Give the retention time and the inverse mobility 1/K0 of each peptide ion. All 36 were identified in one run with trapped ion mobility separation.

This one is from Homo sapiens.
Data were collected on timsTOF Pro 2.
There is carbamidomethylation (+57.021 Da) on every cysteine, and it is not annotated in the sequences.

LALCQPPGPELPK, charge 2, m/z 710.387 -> 1/K0 1.015, RT 64.1 min
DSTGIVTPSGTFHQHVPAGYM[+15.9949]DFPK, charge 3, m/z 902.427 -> 1/K0 1.068, RT 66.0 min
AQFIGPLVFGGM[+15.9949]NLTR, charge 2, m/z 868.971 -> 1/K0 1.132, RT 86.1 min
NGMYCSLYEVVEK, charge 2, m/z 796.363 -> 1/K0 1.058, RT 71.9 min
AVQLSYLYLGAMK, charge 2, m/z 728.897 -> 1/K0 1.081, RT 82.7 min
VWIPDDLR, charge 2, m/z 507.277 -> 1/K0 0.871, RT 68.1 min
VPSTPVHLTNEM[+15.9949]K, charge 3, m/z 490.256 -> 1/K0 0.854, RT 40.0 min
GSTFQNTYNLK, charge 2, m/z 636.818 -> 1/K0 0.953, RT 47.3 min
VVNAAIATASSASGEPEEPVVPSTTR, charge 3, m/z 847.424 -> 1/K0 1.089, RT 64.0 min
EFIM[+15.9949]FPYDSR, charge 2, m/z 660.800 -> 1/K0 0.975, RT 73.2 min
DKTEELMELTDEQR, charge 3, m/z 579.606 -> 1/K0 0.886, RT 59.6 min
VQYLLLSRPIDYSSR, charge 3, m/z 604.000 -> 1/K0 0.857, RT 70.3 min
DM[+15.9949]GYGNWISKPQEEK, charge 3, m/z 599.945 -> 1/K0 0.889, RT 52.2 min
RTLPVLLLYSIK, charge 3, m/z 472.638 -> 1/K0 0.814, RT 82.3 min
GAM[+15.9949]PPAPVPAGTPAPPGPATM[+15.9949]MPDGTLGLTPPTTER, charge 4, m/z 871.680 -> 1/K0 1.169, RT 81.4 min
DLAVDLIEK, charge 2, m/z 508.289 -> 1/K0 0.873, RT 69.9 min
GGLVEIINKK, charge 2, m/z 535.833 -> 1/K0 0.916, RT 47.7 min
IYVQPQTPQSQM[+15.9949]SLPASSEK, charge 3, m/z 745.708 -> 1/K0 0.943, RT 53.3 min
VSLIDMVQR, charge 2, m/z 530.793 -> 1/K0 0.896, RT 69.5 min
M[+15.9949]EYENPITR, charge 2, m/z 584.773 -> 1/K0 0.924, RT 41.9 min
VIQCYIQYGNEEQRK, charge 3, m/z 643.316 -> 1/K0 0.933, RT 47.5 min
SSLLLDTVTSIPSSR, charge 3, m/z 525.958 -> 1/K0 0.874, RT 79.2 min
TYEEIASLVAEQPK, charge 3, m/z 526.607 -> 1/K0 0.860, RT 71.4 min
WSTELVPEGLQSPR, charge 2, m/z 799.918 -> 1/K0 1.064, RT 72.6 min
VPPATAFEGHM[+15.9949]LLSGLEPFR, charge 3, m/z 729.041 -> 1/K0 0.901, RT 84.0 min
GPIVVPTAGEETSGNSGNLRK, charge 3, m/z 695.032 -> 1/K0 0.994, RT 49.5 min
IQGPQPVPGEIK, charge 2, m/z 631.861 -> 1/K0 0.970, RT 49.5 min
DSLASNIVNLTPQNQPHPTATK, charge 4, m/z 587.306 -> 1/K0 0.904, RT 65.6 min
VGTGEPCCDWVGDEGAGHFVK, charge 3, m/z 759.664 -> 1/K0 1.002, RT 60.8 min
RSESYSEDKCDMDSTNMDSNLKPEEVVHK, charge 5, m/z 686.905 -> 1/K0 0.945, RT 47.5 min
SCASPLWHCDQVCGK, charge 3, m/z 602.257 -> 1/K0 0.914, RT 46.7 min
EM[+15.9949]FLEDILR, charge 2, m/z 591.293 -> 1/K0 0.917, RT 81.8 min
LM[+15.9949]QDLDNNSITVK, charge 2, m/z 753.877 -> 1/K0 1.045, RT 50.7 min
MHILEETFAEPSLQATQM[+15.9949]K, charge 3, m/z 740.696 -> 1/K0 0.943, RT 70.6 min
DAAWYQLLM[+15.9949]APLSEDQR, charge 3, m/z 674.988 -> 1/K0 0.937, RT 96.7 min
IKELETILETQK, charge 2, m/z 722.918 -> 1/K0 1.067, RT 59.7 min